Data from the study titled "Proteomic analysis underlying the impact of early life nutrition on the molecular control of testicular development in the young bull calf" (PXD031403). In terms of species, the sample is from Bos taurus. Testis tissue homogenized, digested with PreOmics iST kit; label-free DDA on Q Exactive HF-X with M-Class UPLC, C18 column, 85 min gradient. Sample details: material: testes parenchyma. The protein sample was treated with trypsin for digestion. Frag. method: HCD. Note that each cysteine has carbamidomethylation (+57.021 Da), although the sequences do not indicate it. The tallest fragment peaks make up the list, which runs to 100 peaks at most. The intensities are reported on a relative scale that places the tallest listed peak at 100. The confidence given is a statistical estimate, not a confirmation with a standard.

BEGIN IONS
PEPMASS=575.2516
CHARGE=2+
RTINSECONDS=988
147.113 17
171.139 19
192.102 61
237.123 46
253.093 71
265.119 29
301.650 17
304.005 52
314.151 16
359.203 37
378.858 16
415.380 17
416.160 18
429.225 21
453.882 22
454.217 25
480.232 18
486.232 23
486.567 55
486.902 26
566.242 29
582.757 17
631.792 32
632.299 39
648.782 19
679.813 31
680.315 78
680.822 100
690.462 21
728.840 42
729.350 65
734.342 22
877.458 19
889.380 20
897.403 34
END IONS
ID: DHYDATYHK
Probability: 90%
Mods: none; Chemical formula: C51H68N14O17; Intensity explained: 20%; Cleavages seen: 3 of 8; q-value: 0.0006; From protein: Integrin alpha-6 (ITGA6, A0AAA9SAT9); Position in protein: 1048-1056; Neutral mass: 1148.489 Da; Residues whose order the peaks leave open: D1-H2, D4-H8
Labelled peaks:
147.113  y1
253.093  b2
301.650  y5-NH3²⁺
416.160  b3
429.225  y3-H2O
566.242  precursor-H2O²⁺
734.342  y6
897.403  y7